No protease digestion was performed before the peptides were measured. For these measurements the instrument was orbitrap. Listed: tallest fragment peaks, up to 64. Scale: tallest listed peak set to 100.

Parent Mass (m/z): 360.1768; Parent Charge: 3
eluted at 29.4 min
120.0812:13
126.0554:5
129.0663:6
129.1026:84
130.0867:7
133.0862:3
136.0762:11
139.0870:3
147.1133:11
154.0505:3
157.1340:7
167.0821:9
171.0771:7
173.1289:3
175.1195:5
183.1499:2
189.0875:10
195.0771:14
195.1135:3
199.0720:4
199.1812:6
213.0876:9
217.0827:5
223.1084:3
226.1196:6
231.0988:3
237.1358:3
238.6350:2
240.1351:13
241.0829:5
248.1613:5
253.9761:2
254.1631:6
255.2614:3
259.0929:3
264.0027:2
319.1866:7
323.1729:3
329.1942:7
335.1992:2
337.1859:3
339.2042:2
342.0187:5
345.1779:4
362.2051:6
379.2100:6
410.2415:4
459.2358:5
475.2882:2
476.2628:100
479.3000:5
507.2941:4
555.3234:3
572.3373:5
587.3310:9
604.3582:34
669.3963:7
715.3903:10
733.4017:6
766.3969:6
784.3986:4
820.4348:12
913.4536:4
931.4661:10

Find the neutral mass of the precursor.
The neutral mass is 1077.509 Da, from (m/z − 1.00728) × 3.

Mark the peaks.
223.1084 y2 +GF; 379.2100 y3 +R; 476.2628 y4 +P; 238.6350 y4++; 604.3582 y5 +K; 733.4017 y6 +E; 820.4348 y7 +S; 259.0929 b2 +EE; 459.2358 y4-NH3; 587.3310 y5-NH3; 715.3903 y6-H2O; 931.4661 y8-H2O; 241.0829 b2-H2O; 231.0988 a2; 189.0875 int ES-CO; 199.0720 int ES-H2O; 217.0827 int ES; 254.1631 int PR; 345.1779 int SEK; 120.0812 F immonium

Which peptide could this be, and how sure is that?
EESEKPRGF
Probability: 99%
Also possible: -